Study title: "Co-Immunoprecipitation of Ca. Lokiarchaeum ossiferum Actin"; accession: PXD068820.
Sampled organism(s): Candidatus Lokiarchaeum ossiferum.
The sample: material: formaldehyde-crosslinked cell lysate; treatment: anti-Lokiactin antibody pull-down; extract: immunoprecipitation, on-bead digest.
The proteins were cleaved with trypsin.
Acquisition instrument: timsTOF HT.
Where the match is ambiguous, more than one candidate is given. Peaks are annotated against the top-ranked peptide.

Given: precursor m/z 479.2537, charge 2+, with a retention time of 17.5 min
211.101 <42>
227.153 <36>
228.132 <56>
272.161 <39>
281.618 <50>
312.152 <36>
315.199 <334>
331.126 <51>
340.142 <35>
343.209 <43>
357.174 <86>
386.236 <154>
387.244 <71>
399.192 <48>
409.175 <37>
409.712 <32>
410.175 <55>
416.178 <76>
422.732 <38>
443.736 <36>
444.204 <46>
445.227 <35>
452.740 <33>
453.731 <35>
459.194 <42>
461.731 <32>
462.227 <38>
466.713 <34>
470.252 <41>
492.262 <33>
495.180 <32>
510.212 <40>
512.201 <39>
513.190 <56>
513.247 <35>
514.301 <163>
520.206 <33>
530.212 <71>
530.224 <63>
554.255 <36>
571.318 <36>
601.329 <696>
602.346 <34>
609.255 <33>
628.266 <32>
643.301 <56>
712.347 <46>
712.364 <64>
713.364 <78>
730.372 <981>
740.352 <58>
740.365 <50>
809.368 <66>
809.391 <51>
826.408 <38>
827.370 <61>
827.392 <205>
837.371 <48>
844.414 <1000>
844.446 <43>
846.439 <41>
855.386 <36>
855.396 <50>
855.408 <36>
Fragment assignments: 844.414 = y8 | 730.372 = y7 | 601.329 = y6 | 315.199 = y3 | 827.392 = y8-NH3 | 514.301 = y5 | 386.236 = y4 | 357.174 = b3 | 416.178 = ESQA internal | 712.364 = y7-H2O | 740.352 = b7 | 228.132 = b2 | 643.301 = b6 | 444.204 = b4 | 470.252 = precursor-H2O++ | 826.408 = y8-H2O | 554.255 = b5-H2O | 340.142 = b3-NH3
Ranked matches:
- LNESQAPKA (0.99)
Modifications: none
Formula: C40H68N12O15
Monoisotopic mass: 956.4927 Da
Share of listed intensity explained: 67%
Protein: Immunoglobulin G-binding protein A (spa, P38507)
Neutral mass: 956.493 Da
Specificity: one end was not made by the enzyme